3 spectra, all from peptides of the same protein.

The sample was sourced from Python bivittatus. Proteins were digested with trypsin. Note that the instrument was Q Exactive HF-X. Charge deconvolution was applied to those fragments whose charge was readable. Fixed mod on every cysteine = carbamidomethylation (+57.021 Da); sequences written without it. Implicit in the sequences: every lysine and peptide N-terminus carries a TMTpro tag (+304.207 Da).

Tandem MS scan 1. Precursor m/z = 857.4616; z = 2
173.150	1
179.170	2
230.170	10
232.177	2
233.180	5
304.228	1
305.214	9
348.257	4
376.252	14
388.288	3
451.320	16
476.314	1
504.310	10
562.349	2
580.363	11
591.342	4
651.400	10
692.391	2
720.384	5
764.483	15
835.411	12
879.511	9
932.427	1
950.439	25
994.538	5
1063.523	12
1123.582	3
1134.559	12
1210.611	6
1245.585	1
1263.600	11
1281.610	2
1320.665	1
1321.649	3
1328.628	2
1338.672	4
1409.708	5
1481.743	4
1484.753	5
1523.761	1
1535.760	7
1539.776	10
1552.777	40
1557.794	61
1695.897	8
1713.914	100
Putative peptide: AQSEDDLAEK (prob. 0.99)
Ion assignments: [(305.214, "intact tag"), (348.257, "a1"), (376.252, "b1"), (451.320, "y1"), (476.314, "a2"), (504.310, "b2"), (562.349, "y2-H2O"), (580.363, "y2"), (591.342, "b3"), (651.400, "y3"), (692.391, "a4"), (720.384, "b4"), (764.483, "y4"), (835.411, "b5"), (879.511, "y5"), (932.427, "b6-H2O"), (950.439, "b6"), (994.538, "y6"), (1063.523, "b7"), (1123.582, "y7"), (1134.559, "b8"), (1210.611, "y8"), (1245.585, "b9-H2O"), (1263.600, "b9"), (1320.665, "y9-H2O"), (1321.649, "y9-NH3"), (1338.672, "y9"), (1713.914, "prec")]

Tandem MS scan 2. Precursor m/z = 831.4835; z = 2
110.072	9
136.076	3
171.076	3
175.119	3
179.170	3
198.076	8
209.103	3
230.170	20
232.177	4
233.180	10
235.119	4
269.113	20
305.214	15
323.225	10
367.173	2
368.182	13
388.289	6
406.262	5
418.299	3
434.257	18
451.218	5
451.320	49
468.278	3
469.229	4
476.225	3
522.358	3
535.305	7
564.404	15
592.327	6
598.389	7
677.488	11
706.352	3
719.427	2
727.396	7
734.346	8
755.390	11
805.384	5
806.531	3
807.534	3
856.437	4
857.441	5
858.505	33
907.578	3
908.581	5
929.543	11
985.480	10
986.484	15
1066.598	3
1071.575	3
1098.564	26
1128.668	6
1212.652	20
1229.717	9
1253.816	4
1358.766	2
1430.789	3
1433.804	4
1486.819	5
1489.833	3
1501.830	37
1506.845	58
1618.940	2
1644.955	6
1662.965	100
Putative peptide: ETGYTELIK (prob. 0.99)
Ion assignments: [(136.076, "Imm-Y"), (305.214, "intact tag"), (406.262, "a1"), (434.257, "b1"), (451.320, "y1"), (535.305, "b2"), (564.404, "y2"), (592.327, "b3"), (677.488, "y3"), (727.396, "a4"), (755.390, "b4"), (806.531, "y4"), (856.437, "b5"), (907.578, "y5"), (985.480, "b6"), (1098.564, "b7")]

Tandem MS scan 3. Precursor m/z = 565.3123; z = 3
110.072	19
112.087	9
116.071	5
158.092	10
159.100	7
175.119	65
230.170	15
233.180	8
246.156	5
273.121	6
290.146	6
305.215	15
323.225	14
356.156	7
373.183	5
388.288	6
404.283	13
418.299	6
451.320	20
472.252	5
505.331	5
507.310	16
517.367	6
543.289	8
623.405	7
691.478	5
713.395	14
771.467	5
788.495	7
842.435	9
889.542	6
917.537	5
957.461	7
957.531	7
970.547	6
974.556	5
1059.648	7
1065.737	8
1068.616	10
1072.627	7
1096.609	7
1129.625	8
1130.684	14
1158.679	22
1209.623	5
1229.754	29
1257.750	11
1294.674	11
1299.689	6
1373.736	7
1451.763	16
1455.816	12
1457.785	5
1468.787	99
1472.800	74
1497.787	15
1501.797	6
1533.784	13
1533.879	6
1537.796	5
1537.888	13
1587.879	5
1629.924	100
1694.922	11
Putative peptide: VIRDEGLAVM(+15.99)DR (prob. 0.99)
Ion assignments: [(112.087, "Imm-R-NH3"), (158.092, "y1-NH3"), (175.119, "y1"), (273.121, "y2-NH3"), (290.146, "y2"), (305.215, "intact tag"), (373.183, "y3-CH4SO"), (404.283, "b1"), (472.252, "y4-CH4SO"), (517.367, "b2"), (543.289, "y5-CH4SO"), (713.395, "y7-CH4SO"), (771.467, "b4-NH3"), (788.495, "b4"), (842.435, "y8-CH4SO"), (889.542, "a5"), (917.537, "b5"), (957.461, "y9-CH4SO"), (957.531, "b6-NH3"), (974.556, "b6"), (1130.684, "a8"), (1158.679, "b8"), (1229.754, "a9"), (1257.750, "b9"), (1455.816, "b11-CH4SO"), (1501.797, "b11-H2O")]

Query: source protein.
Aspartyl/asparaginyl beta-hydroxylase isoform X1 (ASPH, A0A9F2NPF5).

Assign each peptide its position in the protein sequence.
AQSEDDLAEK (394-403), ETGYTELIK (592-600), VIRDEGLAVMDR (608-619).

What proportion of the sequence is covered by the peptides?
4% coverage, from 31 of 770 residues.